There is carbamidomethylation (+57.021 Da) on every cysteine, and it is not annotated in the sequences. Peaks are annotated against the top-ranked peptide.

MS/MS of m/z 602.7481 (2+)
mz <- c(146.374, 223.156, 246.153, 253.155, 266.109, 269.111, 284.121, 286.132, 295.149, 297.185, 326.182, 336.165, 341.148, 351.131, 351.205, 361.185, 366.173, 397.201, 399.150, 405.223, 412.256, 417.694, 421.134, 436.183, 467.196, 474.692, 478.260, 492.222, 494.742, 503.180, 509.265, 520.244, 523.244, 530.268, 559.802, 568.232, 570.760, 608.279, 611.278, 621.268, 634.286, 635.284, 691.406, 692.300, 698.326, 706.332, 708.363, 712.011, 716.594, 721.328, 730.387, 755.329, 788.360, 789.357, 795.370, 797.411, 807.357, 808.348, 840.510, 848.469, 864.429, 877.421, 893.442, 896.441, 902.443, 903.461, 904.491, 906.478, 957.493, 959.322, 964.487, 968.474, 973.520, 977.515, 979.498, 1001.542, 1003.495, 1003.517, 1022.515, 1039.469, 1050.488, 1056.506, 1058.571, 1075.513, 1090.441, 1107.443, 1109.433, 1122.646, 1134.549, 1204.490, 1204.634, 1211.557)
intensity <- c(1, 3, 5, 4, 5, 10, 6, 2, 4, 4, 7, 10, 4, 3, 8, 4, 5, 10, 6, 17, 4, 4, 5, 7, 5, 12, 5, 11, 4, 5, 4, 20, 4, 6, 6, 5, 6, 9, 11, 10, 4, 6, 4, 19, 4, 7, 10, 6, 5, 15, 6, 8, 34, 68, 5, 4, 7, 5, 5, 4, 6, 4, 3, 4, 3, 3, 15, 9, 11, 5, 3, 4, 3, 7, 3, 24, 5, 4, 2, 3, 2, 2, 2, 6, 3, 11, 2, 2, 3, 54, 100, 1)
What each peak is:
- y2 +AR, 246.153
- y3 +D, 361.185
- y4 +M, 492.222
- y5 +E, 621.268
- y6 +A, 692.300
- y10, 1107.443
- b4, 399.150
- prec, 1204.490
Putative peptide: PGDENAEMDAR (85%)
PTMs: none
Chemical formula: C46H73N15O21S
Monoisotopic mass: 1203.4826 Da
Error: -0.8 ppm
Intensity explained: 15%
Bonds covered: 7 of 10
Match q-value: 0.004
Specificity: one end was not made by the enzyme
Order not shown by the fragments: G2-E4, A10-R11

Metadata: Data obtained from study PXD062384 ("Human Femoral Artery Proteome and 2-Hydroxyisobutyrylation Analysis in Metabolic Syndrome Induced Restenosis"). The origin of the sample is Homo sapiens. Proteins were cut into peptides with trypsin. Source instrument: timsTOF Pro. Processing: isotope clusters collapsed and converted to charge 1; other peaks left as measured.